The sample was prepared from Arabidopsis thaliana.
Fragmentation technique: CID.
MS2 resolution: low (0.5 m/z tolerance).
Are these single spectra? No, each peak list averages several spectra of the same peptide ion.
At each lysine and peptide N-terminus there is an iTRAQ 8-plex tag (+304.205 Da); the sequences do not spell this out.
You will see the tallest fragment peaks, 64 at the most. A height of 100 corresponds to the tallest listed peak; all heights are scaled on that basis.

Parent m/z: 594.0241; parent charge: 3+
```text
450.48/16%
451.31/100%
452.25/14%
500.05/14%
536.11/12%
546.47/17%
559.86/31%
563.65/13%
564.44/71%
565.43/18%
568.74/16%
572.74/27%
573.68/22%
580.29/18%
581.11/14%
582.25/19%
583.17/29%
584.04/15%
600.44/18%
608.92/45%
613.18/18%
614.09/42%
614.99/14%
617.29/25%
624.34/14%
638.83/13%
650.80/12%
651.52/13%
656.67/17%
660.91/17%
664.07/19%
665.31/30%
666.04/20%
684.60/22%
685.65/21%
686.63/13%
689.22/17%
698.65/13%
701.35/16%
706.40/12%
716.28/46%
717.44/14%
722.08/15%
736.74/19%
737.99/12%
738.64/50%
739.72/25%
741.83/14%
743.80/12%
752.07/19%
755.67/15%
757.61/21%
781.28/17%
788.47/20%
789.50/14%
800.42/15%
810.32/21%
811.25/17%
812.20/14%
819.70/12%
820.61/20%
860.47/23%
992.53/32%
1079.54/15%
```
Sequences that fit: {"GLAAVFESHLK": "near certain, 99%"}
Modified residues: only the fixed ones
Formula: C68[13C]14H134N20[15N]2O21
Theoretical neutral mass: 1779.0504 Da
From protein: Pentatricopeptide repeat-containing protein At4g16390, chloroplastic (P67, Q8GWE0)
Protein positions: 654-664
Residues the ladder does not order: G1-A4, V5-E7
Annotation: 451.31 is y1, 564.44 is y2, 701.35 is y3, 788.47 is y4, 582.25 is y7^2, 617.29 is b4, 992.53 is b7, 1079.54 is b8, 608.92 is b9^2, 665.31 is b10^2, 452.25 is y1 M+1, 565.43 is y2 M+1